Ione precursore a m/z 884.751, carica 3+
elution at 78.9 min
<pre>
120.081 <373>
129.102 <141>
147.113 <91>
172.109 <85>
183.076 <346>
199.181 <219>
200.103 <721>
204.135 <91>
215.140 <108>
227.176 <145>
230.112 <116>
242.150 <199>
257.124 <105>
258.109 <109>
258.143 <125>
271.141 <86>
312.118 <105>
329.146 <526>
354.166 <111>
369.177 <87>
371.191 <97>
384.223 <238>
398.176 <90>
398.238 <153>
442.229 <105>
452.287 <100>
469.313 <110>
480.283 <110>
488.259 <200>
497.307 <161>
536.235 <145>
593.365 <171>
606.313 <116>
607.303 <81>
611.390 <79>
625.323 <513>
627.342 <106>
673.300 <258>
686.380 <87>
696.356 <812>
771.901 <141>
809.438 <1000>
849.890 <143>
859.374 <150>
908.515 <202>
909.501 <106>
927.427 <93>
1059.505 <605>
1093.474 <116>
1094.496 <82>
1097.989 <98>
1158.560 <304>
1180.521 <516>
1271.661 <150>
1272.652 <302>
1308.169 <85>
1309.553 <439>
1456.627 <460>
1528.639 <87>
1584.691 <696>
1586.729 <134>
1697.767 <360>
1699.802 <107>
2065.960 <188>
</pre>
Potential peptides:
#1 AQELQQTGVLGAFESSFWHMQ(deam)EK	95%
Mods: deamidation on Q21
Elemental formula: C118H174N30O38S
Calculated mass: 2651.2326 Da
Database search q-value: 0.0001
Measured neutral mass: 2651.231 Da
Residues the ladder does not order: A1-Q2, Q5-T7, G8-V9, G11-A12, S16-F17, M20-E22
Marked peaks:
y1 147.113
y4 536.235
y5 673.300
y6 859.374
y8 1093.474
y9 1180.521
y10 1309.553
y11 1456.627
y13 1584.691
y14 1697.767
y16^2+ 927.427
b2 200.103
b3 329.146
b4 442.229
y1-H2O 129.102
y2-H2O 258.143
y18-NH3 2065.960
b2-NH3 183.076
b3-NH3 312.118
a2 172.109
internal-QT 230.112
internal-LQ 242.150
internal-QQ 257.124
internal-QE 258.109
internal-QEL 371.191
imm(F) 120.081

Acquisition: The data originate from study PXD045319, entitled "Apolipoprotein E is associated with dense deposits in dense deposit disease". Sample source (organism): Homo sapiens. The proteins had been digested by trypsin.